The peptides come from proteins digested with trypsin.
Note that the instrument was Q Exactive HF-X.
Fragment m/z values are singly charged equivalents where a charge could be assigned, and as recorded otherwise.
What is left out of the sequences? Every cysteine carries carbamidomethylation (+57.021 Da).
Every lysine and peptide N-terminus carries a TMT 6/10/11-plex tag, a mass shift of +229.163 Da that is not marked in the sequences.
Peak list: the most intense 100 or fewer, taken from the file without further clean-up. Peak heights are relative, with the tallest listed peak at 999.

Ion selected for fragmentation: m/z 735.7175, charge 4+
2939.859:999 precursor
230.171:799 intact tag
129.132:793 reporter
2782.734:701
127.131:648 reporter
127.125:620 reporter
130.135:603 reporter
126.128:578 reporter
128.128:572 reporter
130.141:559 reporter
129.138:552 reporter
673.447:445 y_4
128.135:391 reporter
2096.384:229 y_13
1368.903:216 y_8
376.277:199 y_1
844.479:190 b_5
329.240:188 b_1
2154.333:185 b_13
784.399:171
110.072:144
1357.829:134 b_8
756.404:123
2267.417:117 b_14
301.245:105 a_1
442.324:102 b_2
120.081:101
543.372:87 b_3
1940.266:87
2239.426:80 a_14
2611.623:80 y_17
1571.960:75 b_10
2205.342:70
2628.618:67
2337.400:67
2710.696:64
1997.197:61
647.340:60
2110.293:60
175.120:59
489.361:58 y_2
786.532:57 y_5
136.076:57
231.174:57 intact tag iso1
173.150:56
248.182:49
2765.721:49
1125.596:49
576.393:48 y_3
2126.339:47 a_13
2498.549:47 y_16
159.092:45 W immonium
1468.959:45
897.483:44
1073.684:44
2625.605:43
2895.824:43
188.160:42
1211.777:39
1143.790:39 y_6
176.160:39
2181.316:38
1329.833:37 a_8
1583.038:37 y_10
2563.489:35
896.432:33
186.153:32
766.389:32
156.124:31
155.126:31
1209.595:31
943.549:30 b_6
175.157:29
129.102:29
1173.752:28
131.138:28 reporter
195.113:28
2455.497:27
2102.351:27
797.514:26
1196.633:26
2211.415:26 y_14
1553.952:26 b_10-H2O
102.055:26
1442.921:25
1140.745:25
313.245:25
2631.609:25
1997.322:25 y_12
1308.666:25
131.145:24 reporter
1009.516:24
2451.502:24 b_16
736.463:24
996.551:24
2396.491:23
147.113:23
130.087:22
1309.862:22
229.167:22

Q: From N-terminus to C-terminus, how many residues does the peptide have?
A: 18 residues in total.

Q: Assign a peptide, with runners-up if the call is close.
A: VLTWDVGKITPQKLPSLK
Assignment confidence: 99%
Not ruled out: none close

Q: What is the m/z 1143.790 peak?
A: At m/z 1143.790 the ion is y_6, which denotes the last 6 residues (KLPSLK), charge 1+.

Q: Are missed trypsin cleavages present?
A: 2 found, after K8 and K13.

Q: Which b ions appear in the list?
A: b1, b2, b3, b5, b6, b8, b10, b13, b14 and b16.